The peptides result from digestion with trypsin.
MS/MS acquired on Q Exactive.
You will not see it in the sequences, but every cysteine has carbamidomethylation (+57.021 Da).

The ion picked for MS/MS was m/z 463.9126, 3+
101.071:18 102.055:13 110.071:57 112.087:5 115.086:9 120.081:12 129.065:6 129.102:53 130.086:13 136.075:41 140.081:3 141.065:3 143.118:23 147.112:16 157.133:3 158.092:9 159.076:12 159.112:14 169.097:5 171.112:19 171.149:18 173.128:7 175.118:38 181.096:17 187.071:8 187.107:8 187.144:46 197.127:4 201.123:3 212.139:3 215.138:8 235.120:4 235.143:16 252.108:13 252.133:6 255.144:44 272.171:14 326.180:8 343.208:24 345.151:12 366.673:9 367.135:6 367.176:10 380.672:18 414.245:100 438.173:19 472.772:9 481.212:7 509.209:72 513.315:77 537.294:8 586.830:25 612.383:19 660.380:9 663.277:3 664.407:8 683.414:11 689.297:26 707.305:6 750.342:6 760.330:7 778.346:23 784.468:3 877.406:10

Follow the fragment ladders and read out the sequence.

At charge 3+, a precursor m/z of 463.9126 gives a neutral mass of 1388.716 Da.

y series, C-terminal end first, starting from the mass of water plus a proton (19.018):
y1 175.118: +156.100 = R
y2 272.171: +97.053 = P
y3 343.208: +71.037 = A
y4 414.245: +71.037 = A
y5 513.315: +99.070 = V
y6 612.383: +99.068 = V
y7 683.414: +71.031 = A
y8 784.468: +101.054 = T
From: last y ion; to: whole peptide (MH+); difference: 605.26 = a gap, not read here

Starting from a proton (1.007), the b series reads from the N-terminus:
b2 252.108: +251.101 = possibly H + N (order not shown)
b3 367.135: +115.027 = D
b4 438.173: +71.038 = A
b5 509.209: +71.036 = A
b7 707.305: +198.096 = possibly P + T (order not shown)
b8 778.346: +71.041 = A
b9 877.406: +99.060 = V

The complement of y 784.468 lies 97.05 from b 509.209: P

Result: <251.101>DAAPTAVVAAPR, incomplete where a mass is shown.

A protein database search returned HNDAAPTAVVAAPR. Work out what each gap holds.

- HN: calculated 251.102, observed 251.101
Total: 1388.716 Da calculated, 1388.716 Da from the precursor.

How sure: 0.99
Peak assignments: y4 = 414.245, y5 = 513.315, b5 = 509.209, immonium H = 110.071, y2-NH3 = 255.144, y1 = 175.118, b7-H2O = 689.297, y3 = 343.208, int(AV-CO) = 143.118, b8 = 778.346, int(AV) = 171.112, y6 = 612.383, b4 = 438.173, b8-H2O^2 = 380.672, y2 = 272.171, b2 = 252.108, int(DA-CO) = 159.076, b7-H2O^2 = 345.151, y7 = 683.414, b9 = 877.406, y1-NH3 = 158.092, y3-NH3 = 326.180, int(DA) = 187.071, b8-H2O = 760.330, a5 = 481.212, b3 = 367.135, b7 = 707.305, int(AP) = 169.097, immonium R-NH3 = 112.087, y8 = 784.468